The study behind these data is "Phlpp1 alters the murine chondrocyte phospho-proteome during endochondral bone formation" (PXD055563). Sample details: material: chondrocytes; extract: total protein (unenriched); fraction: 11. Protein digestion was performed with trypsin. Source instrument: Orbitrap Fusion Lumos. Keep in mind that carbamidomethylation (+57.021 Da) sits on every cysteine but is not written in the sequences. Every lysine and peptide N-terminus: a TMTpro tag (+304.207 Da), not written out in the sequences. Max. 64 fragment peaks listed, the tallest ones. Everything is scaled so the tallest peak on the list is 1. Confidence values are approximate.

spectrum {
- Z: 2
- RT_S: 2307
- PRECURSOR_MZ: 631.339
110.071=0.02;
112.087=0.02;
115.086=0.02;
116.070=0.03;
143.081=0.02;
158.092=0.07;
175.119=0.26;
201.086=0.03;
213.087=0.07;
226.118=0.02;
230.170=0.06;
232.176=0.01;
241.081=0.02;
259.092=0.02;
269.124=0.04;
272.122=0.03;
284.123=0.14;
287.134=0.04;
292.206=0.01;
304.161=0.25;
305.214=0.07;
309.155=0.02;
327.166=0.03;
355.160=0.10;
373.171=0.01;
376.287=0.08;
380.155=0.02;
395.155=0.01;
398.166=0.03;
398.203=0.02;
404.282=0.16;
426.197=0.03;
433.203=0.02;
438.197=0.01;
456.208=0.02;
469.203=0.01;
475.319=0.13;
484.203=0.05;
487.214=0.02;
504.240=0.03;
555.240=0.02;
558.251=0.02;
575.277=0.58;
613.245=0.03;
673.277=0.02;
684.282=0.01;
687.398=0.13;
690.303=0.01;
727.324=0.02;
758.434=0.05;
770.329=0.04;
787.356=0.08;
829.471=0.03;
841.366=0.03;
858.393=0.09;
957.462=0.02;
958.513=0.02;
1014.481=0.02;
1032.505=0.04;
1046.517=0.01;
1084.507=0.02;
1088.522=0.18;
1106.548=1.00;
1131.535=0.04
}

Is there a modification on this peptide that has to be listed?
None to report.

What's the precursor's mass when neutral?
The value is 1260.663 Da, the product of (m/z − 1.00728) and 2.

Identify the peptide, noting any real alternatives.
{"VAPDAAEER": 0.99}

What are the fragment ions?
175.12 -> y1; 304.16 -> y2; 433.20 -> y3; 504.24 -> y4; 575.28 -> y5; 690.30 -> y6; 787.36 -> y7; 858.39 -> y8; 404.28 -> b1; 475.32 -> b2; 687.40 -> b4; 758.43 -> b5; 829.47 -> b6; 958.51 -> b7; 158.09 -> y1-NH3; 287.13 -> y2-NH3; 487.21 -> y4-NH3; 558.25 -> y5-NH3; 673.28 -> y6-NH3; 770.33 -> y7-NH3; 841.37 -> y8-NH3; 376.29 -> a1; 115.09 -> internal AA-CO; 143.08 -> internal AA; 201.09 -> internal AE; 213.09 -> internal PD; 241.08 -> internal EE-H2O; 259.09 -> internal EE; 272.12 -> internal AAE; 284.12 -> internal APD; 355.16 -> internal APDA; 484.20 -> internal PDAAE; 613.25 -> internal PDAAEE; 112.09 -> imm(R-NH3); 305.21 -> tag ion